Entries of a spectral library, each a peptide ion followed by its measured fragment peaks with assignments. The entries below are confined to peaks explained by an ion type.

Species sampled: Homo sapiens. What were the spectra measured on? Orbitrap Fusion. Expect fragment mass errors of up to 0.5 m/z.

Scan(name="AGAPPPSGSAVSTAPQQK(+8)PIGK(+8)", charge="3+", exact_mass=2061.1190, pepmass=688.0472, data=[(195.11,14,"y2-17"),(200.06,14,"b3"),(212.15,31,"y2"),(325.18,15,"y3"),(422.28,51,"y4"),(456.33,87,"y8^2"),(490.27,25,"b12^2"),(558.38,18,"y5"),(589.45,46,"y18^3"),(669.41,13,"y6-17"),(814.63,12,"y7"),(835.08,47,"y17^2"),(883.32,53,"y18^2"),(911.52,100,"y8"),(912.51,32,"y8 isotope"),(932.20,37,"y19^2"),(982.59,19,"y9"),(1083.57,13,"y10"),(1170.59,16,"y11")])
Probability correct: 99%

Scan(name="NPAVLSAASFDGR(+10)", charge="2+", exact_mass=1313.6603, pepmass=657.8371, data=[(120.09,10,"imm F"),(167.09,7,"y1-18"),(184.11,9,"a2"),(185.13,15,"y1"),(195.07,21,"b2-17"),(212.15,83,"b2"),(224.12,12,"y2-18"),(242.13,57,"y2"),(265.09,16,"b3-18"),(266.11,37,"b3-17"),(283.15,53,"b3"),(339.10,5,"y3-18"),(354.16,9,"a4"),(365.14,16,"b4-17"),(382.20,27,"b4"),(383.15,5,"b4 isotope"),(478.21,5,"b5-17"),(495.31,5,"b5"),(504.25,5,"y4"),(591.27,11,"y5"),(662.29,24,"y6"),(663.34,11,"y6 isotope"),(733.33,29,"y7"),(734.39,8,"y7 isotope"),(802.37,6,"y8-18"),(820.37,84,"y8"),(821.34,35,"y8 isotope"),(915.42,8,"y9-18"),(933.41,100,"y9"),(934.45,50,"y9 isotope"),(1014.52,5,"y10-18"),(1032.48,42,"y10"),(1033.53,29,"y10 isotope"),(1103.51,17,"y11"),(1104.53,11,"y11 isotope")])
Probability correct: 99%

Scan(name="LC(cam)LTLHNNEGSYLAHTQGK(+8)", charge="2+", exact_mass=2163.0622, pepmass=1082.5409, data=[(274.08,95,"b2"),(340.24,41,"y3"),(387.16,35,"b3"),(441.21,86,"y4"),(470.21,48,"b4-18"),(488.24,38,"b4"),(578.39,100,"y5"),(649.27,66,"y6"),(1026.17,42,"y18^2"),(1073.78,45,"parent-18^2"),(1152.53,48,"b10"),(1426.66,39,"y13")])
Probability correct: 99%